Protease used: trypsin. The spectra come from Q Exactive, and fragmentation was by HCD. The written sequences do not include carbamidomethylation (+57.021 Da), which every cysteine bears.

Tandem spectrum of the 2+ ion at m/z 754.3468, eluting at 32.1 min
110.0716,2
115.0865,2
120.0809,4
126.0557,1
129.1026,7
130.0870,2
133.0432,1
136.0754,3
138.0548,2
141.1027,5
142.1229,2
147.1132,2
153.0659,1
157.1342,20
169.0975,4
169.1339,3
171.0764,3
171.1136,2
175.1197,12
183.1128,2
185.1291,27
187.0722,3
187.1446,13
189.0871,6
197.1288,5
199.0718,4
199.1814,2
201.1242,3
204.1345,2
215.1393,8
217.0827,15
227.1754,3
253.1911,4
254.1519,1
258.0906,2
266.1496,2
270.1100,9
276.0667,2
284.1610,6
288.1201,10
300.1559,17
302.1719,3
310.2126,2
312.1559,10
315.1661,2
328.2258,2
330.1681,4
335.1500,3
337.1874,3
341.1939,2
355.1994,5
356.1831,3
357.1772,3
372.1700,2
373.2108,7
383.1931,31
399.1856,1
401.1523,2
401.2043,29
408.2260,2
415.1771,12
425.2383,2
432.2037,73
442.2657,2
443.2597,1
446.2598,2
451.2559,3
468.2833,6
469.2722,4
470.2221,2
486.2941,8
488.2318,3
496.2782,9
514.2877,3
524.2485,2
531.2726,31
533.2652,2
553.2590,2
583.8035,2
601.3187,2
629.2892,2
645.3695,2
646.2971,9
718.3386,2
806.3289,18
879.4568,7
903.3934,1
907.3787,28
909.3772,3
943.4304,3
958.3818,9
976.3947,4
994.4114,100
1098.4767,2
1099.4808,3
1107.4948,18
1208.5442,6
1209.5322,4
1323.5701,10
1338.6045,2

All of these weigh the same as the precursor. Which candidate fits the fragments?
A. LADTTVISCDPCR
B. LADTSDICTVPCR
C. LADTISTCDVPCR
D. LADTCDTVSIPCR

Chosen: C (LADTISTCDVPCR).

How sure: 0.99
Peak identities:
994.4114,y8+
432.2037,y3+
383.1931,b4-H2O+
531.2726,y4+
401.2043,b4+
907.3787,y7+
185.1291,b2+
157.1342,a2+
1107.4948,y9+
806.3289,y6+
300.1559,b3+
217.0827,int(DT)
187.1446,int(TI-CO)
415.1771,y3-NH3+
175.1197,y1+
288.1201,int(ADT)
1323.5701,y11+
312.1559,int(DVP)
646.2971,y5+
270.1100,int(ADT-H2O)
496.2782,b5-H2O+
486.2941,a5+
215.1393,int(TI)
373.2108,a4+
284.1610,int(TIS-H2O)
1208.5442,y10+
189.0871,int(ST)
197.1288,int(VP)
199.0718,int(DT-H2O)
330.1681,int(DTI)
976.3947,y8-H2O+
169.1339,int(VP-CO)
514.2877,b5+
187.0722,int(AD)
201.1242,int(IS)
171.0764,int(ST-H2O)
302.1719,int(TIS)
335.1500,y2+
258.0906,int(PC)
183.1128,int(IS-H2O)
601.3187,b6+
276.0667,int(CD)
133.0432,imm. C(cam)